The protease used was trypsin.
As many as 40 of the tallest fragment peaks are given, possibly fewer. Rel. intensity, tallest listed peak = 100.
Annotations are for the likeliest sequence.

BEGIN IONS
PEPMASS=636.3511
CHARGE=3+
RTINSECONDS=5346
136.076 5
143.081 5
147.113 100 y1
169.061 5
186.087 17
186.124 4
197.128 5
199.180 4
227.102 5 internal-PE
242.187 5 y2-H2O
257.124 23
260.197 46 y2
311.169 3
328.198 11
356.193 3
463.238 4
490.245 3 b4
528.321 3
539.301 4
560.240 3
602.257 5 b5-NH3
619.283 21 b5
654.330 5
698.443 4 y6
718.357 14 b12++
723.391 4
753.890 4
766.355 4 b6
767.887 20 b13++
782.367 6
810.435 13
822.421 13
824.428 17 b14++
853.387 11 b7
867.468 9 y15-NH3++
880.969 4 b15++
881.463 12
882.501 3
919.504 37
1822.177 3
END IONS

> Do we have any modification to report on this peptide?
No modifications to list.

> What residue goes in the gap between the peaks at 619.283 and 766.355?
The difference is 147.072, which corresponds to phenylalanine (F), residue mass 147.068.

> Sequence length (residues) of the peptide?
16 amino acid residues.

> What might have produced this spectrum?
REGFEFSISRPEVIIK
Estimated confidence: firm, 99%
Alternatives: nothing close

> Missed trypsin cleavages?
1 missed, following R1.

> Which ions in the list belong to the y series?
y1, y2 and y6.